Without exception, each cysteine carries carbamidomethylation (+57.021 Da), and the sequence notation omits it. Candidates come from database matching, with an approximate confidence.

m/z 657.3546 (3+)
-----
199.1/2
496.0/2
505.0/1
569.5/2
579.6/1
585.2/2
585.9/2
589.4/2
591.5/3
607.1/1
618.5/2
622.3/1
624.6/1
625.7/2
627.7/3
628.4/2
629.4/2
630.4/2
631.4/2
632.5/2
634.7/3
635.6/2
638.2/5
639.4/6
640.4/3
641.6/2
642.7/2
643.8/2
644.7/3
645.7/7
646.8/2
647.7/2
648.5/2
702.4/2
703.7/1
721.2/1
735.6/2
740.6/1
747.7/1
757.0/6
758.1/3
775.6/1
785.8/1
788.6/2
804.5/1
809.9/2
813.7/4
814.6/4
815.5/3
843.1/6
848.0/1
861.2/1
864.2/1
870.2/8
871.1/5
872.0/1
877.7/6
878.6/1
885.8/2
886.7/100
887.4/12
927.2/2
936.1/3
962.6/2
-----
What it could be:
1. VVSGGTE[Methyl]NHLFLLDLVDK, strong
Mods: methylation on E7
Calculated mass: 1969.0520 Da
Error: -5.1 ppm
Intensity explained: 44%
Bonds covered: 4 of 17
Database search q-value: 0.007
Neutral mass: 1969.042 Da
Fragment annotation: 814.6 is y14++, 843.1 is y15++, 886.7 is y16++, 591.5 is y16+++, 936.1 is y17++

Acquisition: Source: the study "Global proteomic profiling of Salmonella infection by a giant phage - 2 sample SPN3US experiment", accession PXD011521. Digestion: trypsin. For these measurements the instrument was LTQ Orbitrap Velos. Fragment masses are of low resolution, good to about 0.5 m/z.